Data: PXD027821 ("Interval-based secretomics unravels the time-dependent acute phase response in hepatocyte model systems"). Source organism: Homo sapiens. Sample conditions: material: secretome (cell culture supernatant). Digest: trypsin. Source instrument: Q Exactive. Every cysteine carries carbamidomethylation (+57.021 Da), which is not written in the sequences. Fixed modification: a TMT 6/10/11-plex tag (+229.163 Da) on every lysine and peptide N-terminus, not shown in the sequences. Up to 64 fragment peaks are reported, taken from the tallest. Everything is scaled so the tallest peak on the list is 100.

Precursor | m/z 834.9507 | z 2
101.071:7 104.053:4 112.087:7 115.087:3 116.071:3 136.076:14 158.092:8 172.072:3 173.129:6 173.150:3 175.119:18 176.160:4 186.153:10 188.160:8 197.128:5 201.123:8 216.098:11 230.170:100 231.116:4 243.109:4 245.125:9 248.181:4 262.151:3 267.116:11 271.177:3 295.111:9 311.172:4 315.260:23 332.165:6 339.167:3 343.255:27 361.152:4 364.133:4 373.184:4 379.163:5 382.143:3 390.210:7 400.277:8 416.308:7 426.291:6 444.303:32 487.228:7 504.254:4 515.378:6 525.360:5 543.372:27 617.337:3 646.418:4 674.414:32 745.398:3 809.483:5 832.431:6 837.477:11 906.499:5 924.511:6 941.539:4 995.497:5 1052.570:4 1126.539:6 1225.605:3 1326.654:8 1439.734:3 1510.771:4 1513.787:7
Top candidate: LTVMYSQINGASR
Certainty: high, 99%
Other possibilities: none found
PTMs: only the fixed ones
Formula: C69[13C]4H122N19[15N]O22S
Explained intensity: 87%
Protein match: E3 ubiquitin/ISG15 ligase TRIM25 (TRIM25, Q14258)
Position in protein: 206-218
Stretches of unproven order: G10-A11
Ion assignments: 101.071: imm. Q | 104.053: imm. M | 112.087: imm. R-NH3 | 136.076: imm. Y | 158.092: y1-NH3 | 172.072: internal NG | 173.129: internal TV-CO | 175.119: y1 | 201.123: internal TV | 216.098: internal SQ | 230.170: intact tag | 231.116: internal VM | 243.109: internal NGA | 245.125: y2-NH3 | 262.151: y2 | 267.116: internal MY-CO | 295.111: internal MY | 315.260: a1 | 332.165: internal TVM | 343.255: b1 | 361.152: internal YSQ-H2O | 364.133: internal MYS-H2O | 373.184: y4-NH3 | 379.163: internal YSQ | 382.143: internal MYS | 390.210: y4 | 416.308: a2 | 426.291: b2-H2O | 444.303: b2 | 487.228: y5-NH3 | 504.254: y5 | 515.378: a3 | 525.360: b3-H2O | 543.372: b3 | 617.337: y6 | 646.418: a4 | 674.414: b4 | 745.398: y7 | 809.483: a5 | 832.431: y8 | 837.477: b5 | 906.499: b6-H2O | 924.511: b6 | 995.497: y9 | 1052.570: b7 | 1126.539: y10 | 1225.605: y11 | 1326.654: y12